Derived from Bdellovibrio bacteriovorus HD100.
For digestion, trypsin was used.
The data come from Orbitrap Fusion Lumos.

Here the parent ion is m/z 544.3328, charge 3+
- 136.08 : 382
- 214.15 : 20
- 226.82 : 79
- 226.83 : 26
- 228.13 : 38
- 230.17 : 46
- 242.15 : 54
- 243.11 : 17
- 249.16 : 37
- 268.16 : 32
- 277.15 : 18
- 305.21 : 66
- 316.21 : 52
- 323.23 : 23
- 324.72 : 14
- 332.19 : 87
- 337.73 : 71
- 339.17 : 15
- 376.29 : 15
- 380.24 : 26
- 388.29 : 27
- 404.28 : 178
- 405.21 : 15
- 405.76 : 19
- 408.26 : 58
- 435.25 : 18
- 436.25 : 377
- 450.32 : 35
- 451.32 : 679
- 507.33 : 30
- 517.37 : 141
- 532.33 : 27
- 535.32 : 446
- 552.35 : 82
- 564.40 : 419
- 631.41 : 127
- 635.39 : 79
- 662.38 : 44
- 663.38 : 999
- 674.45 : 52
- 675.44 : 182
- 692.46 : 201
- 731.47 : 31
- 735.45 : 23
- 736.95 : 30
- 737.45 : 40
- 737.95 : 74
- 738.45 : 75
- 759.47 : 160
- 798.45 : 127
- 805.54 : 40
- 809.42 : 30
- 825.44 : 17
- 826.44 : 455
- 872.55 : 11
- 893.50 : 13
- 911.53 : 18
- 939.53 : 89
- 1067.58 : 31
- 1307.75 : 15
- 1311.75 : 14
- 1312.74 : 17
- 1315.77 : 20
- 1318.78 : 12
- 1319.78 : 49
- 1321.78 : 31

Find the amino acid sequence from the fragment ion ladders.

The precursor at m/z 544.3328 with charge 3+ has a neutral mass of 1629.977 Da.

y series, read from the C-terminus, starting from water plus a proton (19.018):
y1 451.32: +432.30 = K(+304.21)
y2 564.40: +113.08 = L/I
y3 692.46: +128.06 = Q
y4 805.54: +113.08 = L/I
Beyond the last y ion, up to the whole peptide (MH+): 825.44 = an unread stretch

Reading the b ions from the N-terminus, with a proton (1.007) as the start:
b1 436.25: +435.24 = M with the terminal +304.21
b2 535.32: +99.07 = V
b3 663.38: +128.06 = Q
b4 826.44: +163.06 = Y
b5 939.53: +113.09 = L/I
b6 1067.58: +128.05 = Q
From the last b ion up to MH+ less water: 545.39 = a gap consistent with K(+304.21) + L/I

Spectrum assigned to (tmtpro)-MVQYLQIK(tmtpro) (calc. 1629.977 Da). The steps do not tell L from I, so the letters chosen there are not shown by the ladders.

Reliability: 99%
Fragment matches: 451.32 -> y(1) | 564.40 -> y(2) | 692.46 -> y(3) | 805.54 -> y(4) | 436.25 -> b(1) | 535.32 -> b(2) | 663.38 -> b(3) | 826.44 -> b(4) | 939.53 -> b(5) | 1067.58 -> b(6) | 674.45 -> y(3)-18 | 675.44 -> y(3)-17 | 809.42 -> b(4)-17 | 408.26 -> a(1) | 507.33 -> a(2) | 635.39 -> a(3) | 798.45 -> a(4) | 911.53 -> a(5) | 214.15 -> internal LQ-28 | 228.13 -> internal VQ | 242.15 -> internal LQ | 249.16 -> internal YL-28 | 277.15 -> internal YL | 405.21 -> internal QYL | 136.08 -> immonium Y | 305.21 -> cleaved tag